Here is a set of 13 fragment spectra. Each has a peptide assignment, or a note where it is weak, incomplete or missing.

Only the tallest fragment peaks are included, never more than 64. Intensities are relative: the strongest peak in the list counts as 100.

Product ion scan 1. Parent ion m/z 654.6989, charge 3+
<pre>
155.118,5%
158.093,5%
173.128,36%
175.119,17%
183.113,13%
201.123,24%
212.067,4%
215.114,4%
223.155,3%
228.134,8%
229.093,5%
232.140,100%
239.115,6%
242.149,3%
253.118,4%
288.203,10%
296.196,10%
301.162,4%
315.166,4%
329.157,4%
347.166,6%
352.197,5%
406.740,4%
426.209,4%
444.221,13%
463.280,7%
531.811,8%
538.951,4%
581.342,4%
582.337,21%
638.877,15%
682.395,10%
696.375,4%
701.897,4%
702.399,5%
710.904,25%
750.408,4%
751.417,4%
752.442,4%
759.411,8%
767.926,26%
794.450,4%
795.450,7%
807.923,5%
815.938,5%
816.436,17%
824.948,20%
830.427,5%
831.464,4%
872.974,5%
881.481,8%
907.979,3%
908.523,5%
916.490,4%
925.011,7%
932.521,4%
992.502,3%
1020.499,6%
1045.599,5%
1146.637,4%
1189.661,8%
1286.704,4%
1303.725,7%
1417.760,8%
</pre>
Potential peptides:
#1 LSLNNGSITHLVIRPN[Deamidated]GR - 0.99
Ions assigned: y_1 (175.12), y_2 (232.14), y_3 (347.17), y_4 (444.22), y_7^2 (406.74), y_8^2 (463.28), y_9^2 (531.81), y_10^2 (582.34), y_11^2 (638.88), y_12^2 (682.40), y_13^2 (710.90), y_14^2 (767.93), y_15^2 (824.95), y_16^2 (881.48), y_17^2 (925.01), b_2 (201.12), y_1-17 (158.09), y_2-17 (215.11), y_3-18 (329.16), y_4-18 (426.21), y_6-17 (696.38), y_7-17 (795.45), y_8-17 (908.52), y_9-17 (1045.60), y_10-17 (1146.64), y_13-18^2 (701.90), y_13-17^2 (702.40), y_14-17^2 (759.41), y_15-18^2 (815.94), y_15-17^2 (816.44), y_16-17^2 (872.97), y_17-17^2 (916.49), b_2-18 (183.11), b_3-18 (296.20), a_2 (173.13), int(LN) (228.13), int(NN) (229.09), int(TH) (239.12), int(SLN) (315.17), int(ITH) (352.20)

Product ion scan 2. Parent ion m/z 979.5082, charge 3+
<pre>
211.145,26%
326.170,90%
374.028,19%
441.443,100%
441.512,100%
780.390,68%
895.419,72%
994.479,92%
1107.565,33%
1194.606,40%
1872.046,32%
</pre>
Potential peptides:
#1 IPTAKPELFAYPLDWSIVDSILM[Dioxidation]ER - 0.35
Ions assigned: y_6 (780.39), y_7 (895.42), y_8 (994.48), y_9 (1107.57), y_10 (1194.61), b_2 (211.15), int(PLD) (326.17)

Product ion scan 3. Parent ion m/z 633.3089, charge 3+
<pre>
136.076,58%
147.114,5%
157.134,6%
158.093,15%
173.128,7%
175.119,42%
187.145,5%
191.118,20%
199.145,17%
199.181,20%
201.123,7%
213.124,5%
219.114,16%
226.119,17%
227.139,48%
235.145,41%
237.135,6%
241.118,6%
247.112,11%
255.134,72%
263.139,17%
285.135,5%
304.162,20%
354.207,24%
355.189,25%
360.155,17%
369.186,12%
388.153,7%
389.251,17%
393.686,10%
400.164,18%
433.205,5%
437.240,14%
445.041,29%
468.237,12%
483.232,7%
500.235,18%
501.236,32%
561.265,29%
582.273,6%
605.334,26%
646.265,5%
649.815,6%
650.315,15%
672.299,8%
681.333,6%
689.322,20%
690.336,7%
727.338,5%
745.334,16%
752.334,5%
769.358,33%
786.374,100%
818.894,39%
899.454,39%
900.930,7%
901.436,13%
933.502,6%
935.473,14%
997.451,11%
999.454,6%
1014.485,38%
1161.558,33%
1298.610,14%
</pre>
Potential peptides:
#1 [Delta:H(2)C(2)]-IDVM[Oxidation]VHFDLPQQEER - 0.90
Ions assigned: y_1 (175.12), y_2 (304.16), y_3 (433.21), y_4 (561.27), y_5 (689.32), y_6 (786.37), y_6^2 (393.69), y_7 (899.45), y_8 (1014.49), y_9 (1161.56), y_10 (1298.61), y_10^2 (649.82), b_2 (255.13), b_3 (354.21), b_4 (501.24), b_6^2 (369.19), b_8 (999.45), b_8^2 (500.24), y_1-17 (158.09), y_5-17 (672.30), y_6-17 (769.36), y_8-17 (997.45), y_11-18^2 (690.34), b_4-64 (437.24), b_4-18 (483.23), a_2 (227.14), int(PQ) (226.12), int(VH) (237.14), int(VM[Oxidation]) (247.11), int(HF) (285.14), int(HFD) (400.16)

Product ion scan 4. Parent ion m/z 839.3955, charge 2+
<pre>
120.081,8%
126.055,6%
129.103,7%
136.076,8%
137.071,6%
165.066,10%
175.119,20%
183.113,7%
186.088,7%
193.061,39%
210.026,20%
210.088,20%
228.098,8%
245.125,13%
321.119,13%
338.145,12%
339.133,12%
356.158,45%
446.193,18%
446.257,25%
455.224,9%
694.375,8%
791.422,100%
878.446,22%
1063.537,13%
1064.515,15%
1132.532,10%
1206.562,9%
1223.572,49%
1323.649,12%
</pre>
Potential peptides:
#1 [Acetyl]-QGQVC[Carbamidomethyl]GQSPPFQFR - 0.80
Ions assigned: y_1 (175.12), y_5 (694.38), y_6 (791.42), y_7 (878.45), y_9 (1063.54), y_10 (1223.57), b_2 (228.10), b_3 (356.16), b_4 (455.22), b_2-18 (210.09), b_3-18 (338.15), b_3-17 (339.13), int(GQ) (186.09), imm(F) (120.08)

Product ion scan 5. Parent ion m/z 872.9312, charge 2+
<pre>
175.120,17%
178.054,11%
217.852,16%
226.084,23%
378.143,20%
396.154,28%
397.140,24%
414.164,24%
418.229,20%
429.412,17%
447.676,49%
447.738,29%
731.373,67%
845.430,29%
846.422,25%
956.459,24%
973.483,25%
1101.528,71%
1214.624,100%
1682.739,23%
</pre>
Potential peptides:
#1 ENTSVLQQNPS[Formyl]LSGSR - 0.15
#2 ENTSVLQQNPSLS[Formyl]GSR - 0.15
#3 ENTSVLQQNPSLSGS[Formyl]R - 0.15
Too few site-determining ions to place the modification firmly.
Ions assigned (best match): y_1 (175.12), y_7 (731.37), y_8 (845.43), y_9 (973.48), y_10 (1101.53), y_11 (1214.62), y_9-17 (956.46), b_2-18 (226.08), b_4-18 (414.16)

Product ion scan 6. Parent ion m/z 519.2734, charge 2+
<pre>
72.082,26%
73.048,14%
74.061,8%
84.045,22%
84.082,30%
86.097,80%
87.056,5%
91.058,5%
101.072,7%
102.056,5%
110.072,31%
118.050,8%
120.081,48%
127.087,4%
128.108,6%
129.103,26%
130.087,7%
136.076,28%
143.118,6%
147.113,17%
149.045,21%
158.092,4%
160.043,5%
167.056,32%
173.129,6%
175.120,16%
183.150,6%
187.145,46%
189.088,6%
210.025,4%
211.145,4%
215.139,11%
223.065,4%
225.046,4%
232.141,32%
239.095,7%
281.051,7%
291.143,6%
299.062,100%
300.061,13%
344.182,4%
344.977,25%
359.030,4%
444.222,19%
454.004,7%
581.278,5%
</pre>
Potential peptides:
#1 TIELHPDGR - 0.99
Ions assigned: y_1 (175.12), y_2 (232.14), y_4 (444.22), y_5 (581.28), y_5^2 (291.14), b_2 (215.14), b_3 (344.18), y_1-17 (158.09), a_1 (74.06), a_2 (187.15), imm(E-18) (84.05), imm(L/I) (86.10), imm(E) (102.06), imm(H) (110.07)

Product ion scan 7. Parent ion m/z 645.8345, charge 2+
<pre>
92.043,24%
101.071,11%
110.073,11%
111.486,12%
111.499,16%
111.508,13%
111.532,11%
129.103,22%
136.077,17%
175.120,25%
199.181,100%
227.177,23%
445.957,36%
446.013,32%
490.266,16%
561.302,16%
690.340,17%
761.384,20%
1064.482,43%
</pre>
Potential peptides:
#1 LLSTDAEAVS[Formyl]TR - 0.60
#2 LLSTDAEAVST[Formyl]R - 0.25
Too few site-determining ions to place the modification firmly.
Ions assigned (best match): y_1 (175.12), y_4 (490.27), y_5 (561.30), y_6 (690.34), y_7 (761.38), y_10 (1064.48), b_2 (227.18), a_2 (199.18)

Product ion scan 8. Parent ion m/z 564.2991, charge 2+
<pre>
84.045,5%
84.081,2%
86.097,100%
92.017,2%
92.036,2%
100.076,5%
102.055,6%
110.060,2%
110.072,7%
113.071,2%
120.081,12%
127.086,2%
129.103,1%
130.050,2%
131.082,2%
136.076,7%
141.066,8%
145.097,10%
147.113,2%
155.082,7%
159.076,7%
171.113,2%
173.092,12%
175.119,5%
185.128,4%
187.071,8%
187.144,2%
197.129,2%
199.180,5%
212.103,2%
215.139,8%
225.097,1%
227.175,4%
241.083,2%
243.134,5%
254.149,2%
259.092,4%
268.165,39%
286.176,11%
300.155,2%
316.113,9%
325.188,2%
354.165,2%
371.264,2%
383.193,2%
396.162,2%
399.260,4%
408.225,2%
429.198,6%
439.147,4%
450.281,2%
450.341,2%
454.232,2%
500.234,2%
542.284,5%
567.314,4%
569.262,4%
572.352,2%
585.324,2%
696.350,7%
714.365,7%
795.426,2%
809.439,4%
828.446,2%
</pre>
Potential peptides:
#1 [Delta:H(2)C(2)]-NAEIIEVGEK - 0.35
Ions assigned: y_1 (147.11), b_1 (141.07), b_2 (212.10), b_4 (454.23), b_5 (567.31), b_6 (696.35), b_7 (795.43), y_1-18 (129.10), a_1 (113.07), imm(E-18) (84.05), imm(K-17) (84.08), imm(L/I) (86.10), imm(E) (102.06)

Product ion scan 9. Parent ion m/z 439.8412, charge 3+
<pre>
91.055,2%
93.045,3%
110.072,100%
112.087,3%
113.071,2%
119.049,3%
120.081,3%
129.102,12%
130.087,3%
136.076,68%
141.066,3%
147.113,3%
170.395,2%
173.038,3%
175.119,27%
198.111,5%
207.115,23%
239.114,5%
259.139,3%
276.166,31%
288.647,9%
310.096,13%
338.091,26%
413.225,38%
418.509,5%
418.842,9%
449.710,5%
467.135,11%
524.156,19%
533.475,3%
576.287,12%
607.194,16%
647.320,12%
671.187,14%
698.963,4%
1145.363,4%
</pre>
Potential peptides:
#1 C[Pyro-carbamidomethyl]GHEGM[Oxidation]AYHTR - 0.70
Ions assigned: y_1 (175.12), y_2 (276.17), y_3 (413.23), y_3^2 (207.12), y_4 (576.29), y_4^2 (288.65), y_5 (647.32), b_3 (338.09), b_4 (467.14), b_5 (524.16), b_6 (671.19), y_2-17 (259.14), y_3-18^2 (198.11), b_6-64 (607.19), a_2 (173.04), a_3 (310.10), parent-64^3 (418.51), int(HT) (239.11), imm(H) (110.07), imm(R-17) (112.09), imm(Y) (136.08)

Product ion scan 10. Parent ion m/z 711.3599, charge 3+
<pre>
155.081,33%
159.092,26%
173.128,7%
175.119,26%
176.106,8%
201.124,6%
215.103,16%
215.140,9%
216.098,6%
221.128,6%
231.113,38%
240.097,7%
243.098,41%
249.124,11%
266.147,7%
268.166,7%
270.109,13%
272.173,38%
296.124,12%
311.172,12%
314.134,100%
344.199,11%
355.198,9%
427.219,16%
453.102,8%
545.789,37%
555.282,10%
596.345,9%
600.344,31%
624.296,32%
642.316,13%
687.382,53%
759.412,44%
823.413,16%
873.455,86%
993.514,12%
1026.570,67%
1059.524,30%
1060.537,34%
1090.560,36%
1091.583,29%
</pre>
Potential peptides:
#1 [Acetyl]-AEALQSIATDPGLYQM[Oxidation]LPR - 0.85
Ions assigned: y_1 (175.12), y_2 (272.17), y_6 (823.41), y_8 (993.51), y_9 (1090.56), y_9^2 (545.79), b_2 (243.10), b_3 (314.13), b_4 (427.22), b_5 (555.28), b_6 (642.32), y_6-64 (759.41), y_9-64 (1026.57), b_3-18 (296.12), b_6-18 (624.30), a_2 (215.10), int(PGL) (268.17), int(DPG) (270.11)

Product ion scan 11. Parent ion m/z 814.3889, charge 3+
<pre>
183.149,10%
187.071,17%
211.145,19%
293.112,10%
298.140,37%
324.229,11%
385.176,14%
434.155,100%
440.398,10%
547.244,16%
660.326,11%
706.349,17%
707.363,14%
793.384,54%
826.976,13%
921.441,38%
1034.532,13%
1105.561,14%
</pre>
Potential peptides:
#1 [Acetyl]-FEDLLSPAEYEALQSPSEAFR - 0.40
Ions assigned: y_6 (706.35), y_7 (793.38), y_8 (921.44), y_9 (1034.53), y_10 (1105.56), b_3 (434.16), b_4 (547.24), b_5 (660.33), int(EY) (293.11), int(PAE) (298.14)

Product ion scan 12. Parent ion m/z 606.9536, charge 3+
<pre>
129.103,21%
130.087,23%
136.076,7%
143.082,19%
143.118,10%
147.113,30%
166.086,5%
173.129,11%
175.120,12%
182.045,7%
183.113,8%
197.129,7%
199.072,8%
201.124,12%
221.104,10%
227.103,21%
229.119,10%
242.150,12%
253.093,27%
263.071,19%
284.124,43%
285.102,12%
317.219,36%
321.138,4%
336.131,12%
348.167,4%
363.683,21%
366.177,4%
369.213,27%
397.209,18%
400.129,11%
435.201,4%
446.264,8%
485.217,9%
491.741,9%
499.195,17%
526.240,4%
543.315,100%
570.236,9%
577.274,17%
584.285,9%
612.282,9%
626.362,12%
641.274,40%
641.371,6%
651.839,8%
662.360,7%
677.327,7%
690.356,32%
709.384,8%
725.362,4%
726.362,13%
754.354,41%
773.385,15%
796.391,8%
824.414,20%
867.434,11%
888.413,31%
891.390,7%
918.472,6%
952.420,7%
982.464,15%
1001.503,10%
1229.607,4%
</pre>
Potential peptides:
#1 AAVM[Oxidation]HDILDM[Dioxidation]MPEGIK - 0.50
#2 AAVM[Oxidation]HDILDMM[Dioxidation]PEGIK - 0.40
Too few site-determining ions to place the modification firmly.
Ions assigned (best match): y_1 (147.11), y_3 (317.22), y_4 (446.26), y_5 (543.32), y_8 (952.42), b_2 (143.08), b_3 (242.15), b_5 (526.24), b_6 (641.27), b_6^2 (321.14), b_7 (754.35), b_8 (867.43), b_9 (982.46), b_9^2 (491.74), y_1-18 (129.10), y_1-17 (130.09), b_6-64 (577.27), b_7-64 (690.36), b_9-64 (918.47), a_7 (726.36), int(PEG) (284.12), int(HDI) (366.18), int(PEGI) (397.21), int(M[Oxidation]HD) (400.13), int(VM[Oxidation]HD) (499.20)

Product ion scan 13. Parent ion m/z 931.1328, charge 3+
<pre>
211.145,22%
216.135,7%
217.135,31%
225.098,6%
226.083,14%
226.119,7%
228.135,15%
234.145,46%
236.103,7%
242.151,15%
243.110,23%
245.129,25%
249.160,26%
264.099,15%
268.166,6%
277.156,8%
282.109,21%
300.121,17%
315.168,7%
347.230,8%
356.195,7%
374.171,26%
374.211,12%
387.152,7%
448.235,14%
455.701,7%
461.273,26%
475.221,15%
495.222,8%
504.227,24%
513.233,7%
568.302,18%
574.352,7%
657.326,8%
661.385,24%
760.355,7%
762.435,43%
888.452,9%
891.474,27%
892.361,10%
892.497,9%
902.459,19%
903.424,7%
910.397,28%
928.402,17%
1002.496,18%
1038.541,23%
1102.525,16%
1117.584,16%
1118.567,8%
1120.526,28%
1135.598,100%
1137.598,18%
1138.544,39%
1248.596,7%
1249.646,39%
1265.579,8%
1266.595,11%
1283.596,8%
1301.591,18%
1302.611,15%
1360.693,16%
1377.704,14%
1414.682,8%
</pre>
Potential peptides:
#1 [Acetyl]-EQNKPDSSPLYIQNPFETSLNISK - 0.75
Ions assigned: y_2 (234.15), y_3 (347.23), y_4 (461.27), y_5 (574.35), y_6 (661.39), y_7 (762.44), y_8 (891.47), y_9 (1038.54), y_10 (1135.60), y_10^2 (568.30), y_11 (1249.65), y_12 (1377.70), b_2 (300.12), b_8 (928.40), b_9^2 (513.23), b_10 (1138.54), b_11 (1301.59), b_12 (1414.68), y_2-18 (216.14), y_10-18 (1117.58), y_10-17 (1118.57), y_12-17 (1360.69), b_2-18 (282.11), b_8-18 (910.40), b_8-18^2 (455.70), b_9-18^2 (504.23), b_10-18 (1120.53), b_11-18 (1283.60), int(PL) (211.15), int(PF-28) (217.14), int(LN) (228.14), int(IQ) (242.15), int(QN) (243.11), int(PF) (245.13), int(LY-28) (249.16), int(LY) (277.16), int(SLN) (315.17), int(IQN) (356.20), int(PFE) (374.17), int(PLY) (374.21), int(PDSS) (387.15), int(PFET) (475.22)

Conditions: Organism of origin: Homo sapiens. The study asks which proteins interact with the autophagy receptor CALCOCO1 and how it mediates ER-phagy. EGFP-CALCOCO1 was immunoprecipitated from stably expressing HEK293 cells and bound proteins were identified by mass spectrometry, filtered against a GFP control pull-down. GFP immunoprecipitation (µMACS), SDS-PAGE, in-gel reduction, alkylation and trypsin digestion, C18 tip cleanup; EASY-nLC1000 with 50 cm C18 EASY-Spray column, 50 min gradient; Q Exactive, data-dependent Top10. The digestion used trypsin. Data were collected with HCD fragmentation on Q Exactive.